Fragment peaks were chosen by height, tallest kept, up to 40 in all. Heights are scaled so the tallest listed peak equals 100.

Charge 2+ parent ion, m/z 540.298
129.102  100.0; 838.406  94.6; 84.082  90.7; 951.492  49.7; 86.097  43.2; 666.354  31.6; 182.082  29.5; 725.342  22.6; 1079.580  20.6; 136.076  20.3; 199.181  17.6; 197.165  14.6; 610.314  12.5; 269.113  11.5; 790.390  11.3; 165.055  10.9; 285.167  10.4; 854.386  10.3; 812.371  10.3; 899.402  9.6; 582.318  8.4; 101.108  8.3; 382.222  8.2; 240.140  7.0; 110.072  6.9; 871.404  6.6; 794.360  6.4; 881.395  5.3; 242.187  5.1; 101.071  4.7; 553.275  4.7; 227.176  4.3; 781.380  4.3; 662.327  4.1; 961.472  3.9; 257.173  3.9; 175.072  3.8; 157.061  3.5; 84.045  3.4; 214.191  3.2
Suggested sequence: KIGDLQRSY
Match probability: 99%
Chemical formula: C47H78N14O15 | Calculated mass: 1078.5771 Da | Matched intensity: 60% | Bonds covered: 7 of 8 | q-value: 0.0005 | Taxon: Homo sapiens | Neutral mass: 1078.581 Da
Fragment matches: {"y1 +Y": 182.082, "y2 +S": 269.113, "y4 +QR": 553.275, "y5 +L": 666.354, "y6 +D": 781.380, "y7 +G": 838.406, "y8 +I": 951.492, "b2 +KI": 242.187, "a1": 101.108, "a2": 214.191, "prec": 1079.580, "int(QR-CO)": 257.173, "int(QR)": 285.167, "immonium Q-NH3": 84.045, "immonium K-NH3": 84.082, "immonium L/I": 86.097, "immonium Q": 101.071, "immonium Y": 136.076}

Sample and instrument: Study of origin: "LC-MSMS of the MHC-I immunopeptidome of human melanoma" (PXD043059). The sample comes from Homo sapiens. Experimental condition: extract: MHC class I immunoprecipitated peptides. Note that the peptides were measured with no protease digestion. Instrument = orbitrap.